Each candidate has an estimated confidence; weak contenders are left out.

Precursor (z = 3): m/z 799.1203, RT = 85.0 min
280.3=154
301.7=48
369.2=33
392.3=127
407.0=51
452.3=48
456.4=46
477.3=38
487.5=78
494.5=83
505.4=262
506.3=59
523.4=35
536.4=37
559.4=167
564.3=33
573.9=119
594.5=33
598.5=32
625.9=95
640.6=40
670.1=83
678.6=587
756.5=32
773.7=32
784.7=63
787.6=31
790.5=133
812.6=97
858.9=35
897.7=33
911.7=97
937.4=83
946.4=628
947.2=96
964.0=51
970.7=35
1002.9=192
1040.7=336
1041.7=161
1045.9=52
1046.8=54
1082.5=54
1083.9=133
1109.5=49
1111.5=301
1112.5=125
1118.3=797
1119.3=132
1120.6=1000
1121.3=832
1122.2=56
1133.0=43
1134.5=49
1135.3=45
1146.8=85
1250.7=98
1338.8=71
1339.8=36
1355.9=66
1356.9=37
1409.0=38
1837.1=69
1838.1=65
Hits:
1. (+304.21)-SLPPLVEPAAELTVDEVRR	confident
Mass error: -2.2 ppm
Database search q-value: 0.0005
Observed mass: 2394.339 Da
Annotated peaks:
280.3=154 = y4^2+
301.7=48 = b3^2+
369.2=33 = unassigned
392.3=127 = b1
407.0=51 = unassigned
452.3=48 = unassigned
456.4=46 = b6^2+
477.3=38 = a2
487.5=78 = unassigned
494.5=83 = y8^2+
505.4=262 = b2
506.3=59 = b2 M+1
523.4=35 = unassigned
536.4=37 = unassigned
559.4=167 = y4
564.3=33 = unassigned
573.9=119 = unassigned
594.5=33 = y10^2+
598.5=32 = unassigned
625.9=95 = unassigned
640.6=40 = b10^2+
670.1=83 = y12-NH3^2+
678.6=587 = y12^2+
756.5=32 = y6-NH3
773.7=32 = unassigned
784.7=63 = unassigned
787.6=31 = unassigned
790.5=133 = unassigned
812.6=97 = b5
858.9=35 = unassigned
897.7=33 = y16^2+
911.7=97 = b6
937.4=83 = unassigned
946.4=628 = y17^2+
947.2=96 = unassigned
964.0=51 = unassigned
970.7=35 = y8-NH3
1002.9=192 = y18^2+
1040.7=336 = b7
1041.7=161 = b7 M+1
1045.9=52 = unassigned
1046.8=54 = unassigned
1082.5=54 = unassigned
1083.9=133 = unassigned
1109.5=49 = unassigned
1111.5=301 = b18^2+
1112.5=125 = unassigned
1118.3=797 = unassigned
1119.3=132 = unassigned
1120.6=1000 = unassigned
1121.3=832 = unassigned
1122.2=56 = unassigned
1133.0=43 = unassigned
1134.5=49 = unassigned
1135.3=45 = unassigned
1146.8=85 = unassigned
1250.7=98 = unassigned
1338.8=71 = y12-NH3
1339.8=36 = y12-NH3 M+1
1355.9=66 = y12
1356.9=37 = y12 M+1
1409.0=38 = b11
1837.1=69 = b15
1838.1=65 = b15 M+1

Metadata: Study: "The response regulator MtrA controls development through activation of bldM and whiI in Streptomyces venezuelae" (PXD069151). Organism: Streptomyces venezuelae. Sample conditions: strain: NRRL B-65442; material: mycelium from agar colonies; time: 5 days; mixed channels: wild type and mtrA deletion, each on MYM agar and R2YE agar; genome: NZ_CP018074.1. The peptides come from proteins digested with trypsin. Instrument: Orbitrap Eclipse, CID. Low-resolution MS/MS; allow 0.5 m/z on fragment masses.